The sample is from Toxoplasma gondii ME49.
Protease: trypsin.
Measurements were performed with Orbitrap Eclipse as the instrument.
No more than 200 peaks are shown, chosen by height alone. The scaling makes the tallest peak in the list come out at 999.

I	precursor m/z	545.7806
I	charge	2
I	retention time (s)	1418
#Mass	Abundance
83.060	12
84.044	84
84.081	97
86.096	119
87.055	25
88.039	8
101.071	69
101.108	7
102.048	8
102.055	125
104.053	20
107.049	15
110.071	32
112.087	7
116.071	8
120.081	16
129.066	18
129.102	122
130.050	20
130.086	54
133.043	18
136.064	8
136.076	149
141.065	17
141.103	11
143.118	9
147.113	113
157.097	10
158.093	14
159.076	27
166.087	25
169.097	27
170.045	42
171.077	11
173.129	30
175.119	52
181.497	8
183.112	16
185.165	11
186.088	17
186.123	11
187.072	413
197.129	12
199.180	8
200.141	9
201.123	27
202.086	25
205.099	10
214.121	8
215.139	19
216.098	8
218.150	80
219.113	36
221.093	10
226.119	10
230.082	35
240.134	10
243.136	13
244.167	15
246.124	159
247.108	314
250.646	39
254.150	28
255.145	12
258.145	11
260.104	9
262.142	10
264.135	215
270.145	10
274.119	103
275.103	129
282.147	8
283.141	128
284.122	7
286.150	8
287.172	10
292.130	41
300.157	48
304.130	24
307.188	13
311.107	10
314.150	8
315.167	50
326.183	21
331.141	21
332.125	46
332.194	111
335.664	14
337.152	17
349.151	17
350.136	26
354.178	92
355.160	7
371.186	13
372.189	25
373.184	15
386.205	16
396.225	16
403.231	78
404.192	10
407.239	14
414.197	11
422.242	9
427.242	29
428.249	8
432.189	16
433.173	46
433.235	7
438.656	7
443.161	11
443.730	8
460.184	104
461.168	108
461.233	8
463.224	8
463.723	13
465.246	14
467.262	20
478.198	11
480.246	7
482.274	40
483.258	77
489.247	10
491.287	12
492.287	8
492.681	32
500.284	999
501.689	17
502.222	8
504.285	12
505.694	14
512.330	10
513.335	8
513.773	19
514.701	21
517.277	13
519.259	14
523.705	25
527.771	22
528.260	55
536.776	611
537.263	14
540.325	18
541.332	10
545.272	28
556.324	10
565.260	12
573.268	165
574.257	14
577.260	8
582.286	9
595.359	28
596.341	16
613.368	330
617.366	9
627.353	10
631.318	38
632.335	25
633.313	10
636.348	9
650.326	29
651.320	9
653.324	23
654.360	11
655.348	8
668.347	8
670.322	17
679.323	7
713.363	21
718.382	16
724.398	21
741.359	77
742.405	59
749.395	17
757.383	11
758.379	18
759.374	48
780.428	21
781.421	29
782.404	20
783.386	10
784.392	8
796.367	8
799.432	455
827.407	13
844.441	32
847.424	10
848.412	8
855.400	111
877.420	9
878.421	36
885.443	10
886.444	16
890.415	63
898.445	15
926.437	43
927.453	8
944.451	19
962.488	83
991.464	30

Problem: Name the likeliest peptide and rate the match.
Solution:
#1 QYGELPANAK (prob. 99%)

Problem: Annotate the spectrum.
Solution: 147.113 is y1, 218.150 is y2, 332.194 is y3, 403.231 is y4, 500.284 is y5, 250.646 is y5++, 613.368 is y6, 307.188 is y6++, 742.405 is y7, 799.432 is y8, 962.488 is y9, 292.130 is b2, 349.151 is b3, 478.198 is b4, 759.374 is b7, 944.451 is b9, 129.102 is y1-H2O, 130.086 is y1-NH3, 200.141 is y2-H2O, 201.123 is y2-NH3, 315.167 is y3-NH3, 386.205 is y4-NH3, 483.258 is y5-NH3, 596.341 is y6-NH3, 724.398 is y7-H2O, 781.421 is y8-H2O, 782.404 is y8-NH3, 274.119 is b2-H2O, 275.103 is b2-NH3, 331.141 is b3-H2O, 332.125 is b3-NH3, 460.184 is b4-H2O, 461.168 is b4-NH3, 573.268 is b5-H2O, 574.257 is b5-NH3, 670.322 is b6-H2O, 741.359 is b7-H2O, 855.400 is b8-H2O, 926.437 is b9-H2O, 101.071 is a1, 264.135 is a2, 536.776 is prec-H2O++, 537.263 is prec-NH3++, 141.103 is int PA-CO, 158.093 is int AN-CO, 159.076 is int GE-CO, 169.097 is int PA, 186.088 is int AN, 187.072 is int GE, 215.139 is int EL-CO, 221.093 is int YG, 243.136 is int EL, 282.147 is int GEL-H2O, 283.141 is int PAN, 300.157 is int GEL, 350.136 is int YGE, 354.178 is int PANA, 396.225 is int LPAN, 84.044 is Imm-E-H2O, 84.081 is Imm-K-NH3, 86.096 is Imm-L/I, 87.055 is Imm-N, 101.108 is Imm-K, 102.055 is Imm-E, 136.076 is Imm-Y

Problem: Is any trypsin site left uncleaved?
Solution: Missed sites: 0.

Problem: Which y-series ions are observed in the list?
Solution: y1, y2, y3, y4, y5, y6, y7, y8 and y9.